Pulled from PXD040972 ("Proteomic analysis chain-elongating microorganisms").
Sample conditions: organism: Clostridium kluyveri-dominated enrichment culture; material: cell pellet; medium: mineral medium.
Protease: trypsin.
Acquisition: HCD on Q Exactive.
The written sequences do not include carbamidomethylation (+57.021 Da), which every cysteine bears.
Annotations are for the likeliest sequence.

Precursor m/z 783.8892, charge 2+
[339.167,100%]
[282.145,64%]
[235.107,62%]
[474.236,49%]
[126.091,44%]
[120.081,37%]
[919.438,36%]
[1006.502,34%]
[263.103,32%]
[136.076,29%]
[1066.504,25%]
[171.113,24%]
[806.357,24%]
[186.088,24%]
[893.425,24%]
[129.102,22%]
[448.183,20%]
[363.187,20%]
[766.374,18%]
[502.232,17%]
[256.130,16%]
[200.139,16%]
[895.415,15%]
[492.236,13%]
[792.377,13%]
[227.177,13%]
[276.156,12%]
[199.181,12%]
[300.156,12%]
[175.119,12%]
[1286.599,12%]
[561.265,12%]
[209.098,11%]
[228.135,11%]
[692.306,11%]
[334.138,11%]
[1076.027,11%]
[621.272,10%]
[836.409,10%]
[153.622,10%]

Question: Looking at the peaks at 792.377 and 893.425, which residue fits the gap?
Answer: The residue mass of threonine (T) is 101.048, which matches the gap of 101.048.

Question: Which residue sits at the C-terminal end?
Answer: K, that is, lysine.

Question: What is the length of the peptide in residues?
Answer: Its length is 14 residues.

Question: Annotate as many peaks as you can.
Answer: y2 +EK 276.156, y7 792.377, y8 +T 893.425, y9 +L 1006.502, b2 +DF 263.103, b3 +A 334.138, b4 +N 448.183, b5 +I 561.265, y1-18 129.102, a2 235.107, F immonium 120.081

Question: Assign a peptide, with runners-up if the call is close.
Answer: DFANILTSSENVEK (99%)

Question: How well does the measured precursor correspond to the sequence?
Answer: Calculated m/z: 783.8859; error: +4.2 ppm.